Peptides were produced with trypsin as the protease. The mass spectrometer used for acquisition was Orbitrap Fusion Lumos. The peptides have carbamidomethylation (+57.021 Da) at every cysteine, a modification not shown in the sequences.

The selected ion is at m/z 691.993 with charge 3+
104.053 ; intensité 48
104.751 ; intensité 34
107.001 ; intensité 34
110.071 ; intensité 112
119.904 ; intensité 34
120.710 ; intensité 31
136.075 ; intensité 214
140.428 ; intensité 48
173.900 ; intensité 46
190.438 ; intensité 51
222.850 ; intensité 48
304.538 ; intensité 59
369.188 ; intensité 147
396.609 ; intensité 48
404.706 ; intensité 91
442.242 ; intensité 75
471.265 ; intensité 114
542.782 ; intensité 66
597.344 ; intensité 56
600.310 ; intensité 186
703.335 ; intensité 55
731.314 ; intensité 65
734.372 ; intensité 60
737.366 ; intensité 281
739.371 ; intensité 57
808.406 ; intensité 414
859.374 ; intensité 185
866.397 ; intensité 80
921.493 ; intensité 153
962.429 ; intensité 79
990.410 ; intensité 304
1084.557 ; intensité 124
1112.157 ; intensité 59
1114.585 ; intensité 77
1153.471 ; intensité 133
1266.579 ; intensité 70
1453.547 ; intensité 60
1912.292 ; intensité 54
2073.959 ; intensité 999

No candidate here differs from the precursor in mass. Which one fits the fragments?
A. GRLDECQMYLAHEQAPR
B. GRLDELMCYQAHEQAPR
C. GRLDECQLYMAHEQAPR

A, GRLDECQMYLAHEQAPR. b and y ions matched in the spectrum: 15 for A, 9 for B and 11 for C.

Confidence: secure
Marked peaks: y4 (471.265) | y5 (600.310) | y6 (737.366) | y6^2+ (369.188) | y7 (808.406) | y7^2+ (404.706) | y8 (921.493) | y9 (1084.557) | y9^2+ (542.782) | b4 (442.242) | b6 (731.314) | b7 (859.374) | b8 (990.410) | b9 (1153.471) | b10 (1266.579) | p (2073.959) | immonium M (104.053) | immonium H (110.071) | immonium Y (136.075)